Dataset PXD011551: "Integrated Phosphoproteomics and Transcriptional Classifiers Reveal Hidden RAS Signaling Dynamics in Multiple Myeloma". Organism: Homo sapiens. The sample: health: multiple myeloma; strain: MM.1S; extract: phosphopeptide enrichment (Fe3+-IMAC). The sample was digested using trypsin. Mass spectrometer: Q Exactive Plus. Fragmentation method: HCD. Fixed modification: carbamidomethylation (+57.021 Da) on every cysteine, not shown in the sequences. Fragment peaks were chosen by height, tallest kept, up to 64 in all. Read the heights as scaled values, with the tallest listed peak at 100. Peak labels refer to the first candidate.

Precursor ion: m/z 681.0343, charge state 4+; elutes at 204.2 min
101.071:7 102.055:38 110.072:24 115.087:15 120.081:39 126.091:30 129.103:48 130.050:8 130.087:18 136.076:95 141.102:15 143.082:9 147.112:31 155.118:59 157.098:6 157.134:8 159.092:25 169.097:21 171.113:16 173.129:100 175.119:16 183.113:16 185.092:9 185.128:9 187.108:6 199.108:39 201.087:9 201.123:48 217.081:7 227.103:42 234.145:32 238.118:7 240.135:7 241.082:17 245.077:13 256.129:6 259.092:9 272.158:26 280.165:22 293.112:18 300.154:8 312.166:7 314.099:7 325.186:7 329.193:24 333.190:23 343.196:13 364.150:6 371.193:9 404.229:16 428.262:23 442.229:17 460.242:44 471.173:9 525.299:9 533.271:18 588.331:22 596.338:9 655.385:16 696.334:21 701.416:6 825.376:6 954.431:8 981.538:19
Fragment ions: 102.055 imm E | 129.103 y1-H2O | 130.087 y1-NH3 | 136.076 imm Y | 147.112 y1 | 159.092 imm W | 173.129 a2 | 183.113 b2-H2O | 201.123 b2 | 272.158 b3 | 300.154 ALD internal | 325.186 b4-H2O | 333.190 y2 | 343.196 b4 | 364.150 YEA internal | 371.193 AALD internal | 404.229 y3 | 533.271 y4 | 696.334 y5 | 825.376 y6 | 954.431 y7
Leading candidate: SLAALDALNT[+79.9663]DDENDEEEYEAWK
Reliability: strong, 90%
Next best: nothing close
Calculated monoisotopic mass: 2720.1014 Da
Matched intensity: 44%
Backbone bonds with an ion: 10 of 22
Source protein: Microfibrillar-associated protein 1 (MFAP1, P55081)
Residues: 258-280
Species: Homo sapiens
Stretches of unproven order: S1-L2, L5-E16